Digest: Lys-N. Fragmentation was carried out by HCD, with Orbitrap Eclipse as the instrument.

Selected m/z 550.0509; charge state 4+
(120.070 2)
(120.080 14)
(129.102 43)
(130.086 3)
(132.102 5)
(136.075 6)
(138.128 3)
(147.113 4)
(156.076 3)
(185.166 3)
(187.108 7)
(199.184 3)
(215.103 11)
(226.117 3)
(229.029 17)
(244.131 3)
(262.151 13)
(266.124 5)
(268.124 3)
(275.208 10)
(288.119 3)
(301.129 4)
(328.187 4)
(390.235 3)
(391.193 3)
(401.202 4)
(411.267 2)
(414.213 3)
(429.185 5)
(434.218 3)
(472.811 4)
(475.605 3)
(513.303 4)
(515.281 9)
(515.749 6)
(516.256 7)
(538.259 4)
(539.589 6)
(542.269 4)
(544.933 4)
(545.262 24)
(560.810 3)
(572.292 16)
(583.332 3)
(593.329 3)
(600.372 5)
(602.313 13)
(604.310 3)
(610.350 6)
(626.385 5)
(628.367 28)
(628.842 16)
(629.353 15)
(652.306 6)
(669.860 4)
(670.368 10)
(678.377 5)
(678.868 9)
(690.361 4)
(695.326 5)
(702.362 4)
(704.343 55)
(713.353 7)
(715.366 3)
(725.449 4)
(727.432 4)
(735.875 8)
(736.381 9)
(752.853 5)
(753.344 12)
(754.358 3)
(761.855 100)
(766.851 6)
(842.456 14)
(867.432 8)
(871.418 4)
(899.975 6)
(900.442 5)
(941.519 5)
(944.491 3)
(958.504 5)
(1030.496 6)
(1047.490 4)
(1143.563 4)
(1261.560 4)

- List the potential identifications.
  KVTEGLVDVILYHQPDDKK
Match probability: 0.99
Also possible: none found

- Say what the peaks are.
  * 129.102 = y1-H2O
* 130.086 = y1-NH3
* 136.075 = immonium Y
* 147.113 = y1
* 187.108 = y3-NH3++
* 244.131 = y6+++
* 275.208 = y2
* 288.119 = int(TEG)
* 328.187 = int(LVD)
* 390.235 = y3
* 401.202 = int(TEGL)
* 414.213 = int(LYH)
* 429.185 = int(YHQ)
* 434.218 = y7++
* 515.281 = b5
* 515.749 = y8++
* 516.256 = y8++ isotope
* 542.269 = int(LYHQ)
* 572.292 = y9++
* 600.372 = a6
* 602.313 = y5
* 610.350 = b6-H2O
* 628.367 = b6
* 628.842 = y10++
* 669.860 = y11-NH3++
* 678.377 = y11++
* 690.361 = y18+++
* 713.353 = y6-NH3
* 727.432 = b7
* 735.875 = y12++
* 736.381 = y12++ isotope
* 842.456 = b8
* 867.432 = y7
* 941.519 = b9
* 1030.496 = y8
* 1143.563 = y9
Probable second peptide in the scan: KDGFRFFTNFESR, 3+, precursor 550.94. Ions: y2 262.151, y3 391.193, y4 538.259, y5 652.306, y8 1047.490